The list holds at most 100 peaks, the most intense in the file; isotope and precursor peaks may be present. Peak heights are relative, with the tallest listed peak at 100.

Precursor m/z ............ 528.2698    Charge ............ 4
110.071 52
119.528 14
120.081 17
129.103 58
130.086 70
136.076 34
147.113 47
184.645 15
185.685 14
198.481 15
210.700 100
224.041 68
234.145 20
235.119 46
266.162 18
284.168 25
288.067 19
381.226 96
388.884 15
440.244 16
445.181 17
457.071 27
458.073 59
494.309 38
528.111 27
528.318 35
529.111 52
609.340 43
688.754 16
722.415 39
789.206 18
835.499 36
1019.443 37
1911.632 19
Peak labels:
y3: 381.226
y1-NH3: 130.086
y1-H2O: 129.103
immonium H: 110.071
y1: 147.113
internal-PH: 235.119
y5: 609.340
y6: 722.415
y4: 494.309
b9: 1019.443
y7: 835.499
immonium Y: 136.076
y2: 284.168
y2-H2O: 266.162
Candidates, best first:
#1 TTVHSYTNDQQILDLPHK, fairly high
Modified residues: none; Chemical formula: C92H144N26O31; Theoretical neutral mass: 2109.0491 Da; Mass error: +0.5 ppm; Matched intensity: 52%; Bonds covered: 8 of 17; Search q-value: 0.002; Source protein: Glyceraldehyde-3-phosphate dehydrogenase 1 (gapA, P09124); Taxon: Bacillus subtilis; Observed mass: 2109.050 Da; Cleavage: one end was not made by the enzyme

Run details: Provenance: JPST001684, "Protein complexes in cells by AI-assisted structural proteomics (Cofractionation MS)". The sample material stems from Bacillus subtilis subsp. subtilis str. 168. The digestion used trypsin. The data come from Q Exactive.